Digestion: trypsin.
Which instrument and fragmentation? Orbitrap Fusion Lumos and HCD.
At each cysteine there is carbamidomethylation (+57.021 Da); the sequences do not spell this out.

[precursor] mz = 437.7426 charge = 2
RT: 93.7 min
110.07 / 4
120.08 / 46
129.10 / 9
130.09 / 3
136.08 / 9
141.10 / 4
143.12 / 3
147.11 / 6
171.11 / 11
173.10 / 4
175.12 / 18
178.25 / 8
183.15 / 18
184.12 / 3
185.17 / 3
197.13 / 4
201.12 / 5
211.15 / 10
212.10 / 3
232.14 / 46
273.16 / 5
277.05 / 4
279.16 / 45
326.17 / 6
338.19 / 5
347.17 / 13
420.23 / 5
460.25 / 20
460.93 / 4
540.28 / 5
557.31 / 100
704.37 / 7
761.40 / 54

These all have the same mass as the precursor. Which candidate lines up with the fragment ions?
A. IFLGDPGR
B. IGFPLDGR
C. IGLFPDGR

B = IGFPLDGR. b and y ion matches: 3 for A, 9 for B and 6 for C.

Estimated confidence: 99%
Interpreted peaks:
| m/z | ion |
|---|---|
| 557.31 | y5 |
| 761.40 | y7 |
| 120.08 | immonium F |
| 232.14 | y2 |
| 279.16 | y5^2 |
| 460.25 | y4 |
| 175.12 | y1 |
| 183.15 | int PL-28 |
| 347.17 | y3 |
| 171.11 | b2 |
| 211.15 | int PL |
| 704.37 | y6 |
| 326.17 | int PLD |
| 540.28 | y5-17 |
| 143.12 | a2 |